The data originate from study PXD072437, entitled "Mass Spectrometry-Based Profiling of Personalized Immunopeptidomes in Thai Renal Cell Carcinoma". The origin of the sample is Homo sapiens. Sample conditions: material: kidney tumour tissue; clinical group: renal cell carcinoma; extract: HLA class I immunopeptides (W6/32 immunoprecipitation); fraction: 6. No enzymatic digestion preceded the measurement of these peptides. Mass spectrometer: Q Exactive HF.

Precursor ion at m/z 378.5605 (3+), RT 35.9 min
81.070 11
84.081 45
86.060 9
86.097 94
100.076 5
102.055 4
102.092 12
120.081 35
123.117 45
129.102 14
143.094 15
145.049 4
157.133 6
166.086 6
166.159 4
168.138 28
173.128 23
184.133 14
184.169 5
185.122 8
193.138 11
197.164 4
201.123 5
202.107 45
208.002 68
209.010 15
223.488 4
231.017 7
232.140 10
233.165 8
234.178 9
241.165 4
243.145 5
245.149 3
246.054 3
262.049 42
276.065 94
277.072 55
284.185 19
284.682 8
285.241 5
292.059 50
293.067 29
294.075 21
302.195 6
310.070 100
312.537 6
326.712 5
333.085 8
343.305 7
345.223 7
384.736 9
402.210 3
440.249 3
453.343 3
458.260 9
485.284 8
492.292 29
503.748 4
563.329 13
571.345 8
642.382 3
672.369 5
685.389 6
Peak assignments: y1 at 166.09 | y4 at 492.29 | y5 at 563.33 | b4 at 458.26 | b5 at 571.35 | b6 at 642.38 | b4-H2O at 440.25 | K-NH3 immonium at 84.08 | L/I immonium at 86.10 | E immonium at 102.06 | F immonium at 120.08
Proposed peptide: KSLELAIGRF, 90%
Formula: C52H88N14O14; Precursor mass error: -0.7 ppm; Share of listed intensity explained: 22%; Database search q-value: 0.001; Protein: Cytoplasmic FMR1-interacting protein 1 (CYFIP1, Q7L576); Stretches of unproven order: K1-E4, I7-R9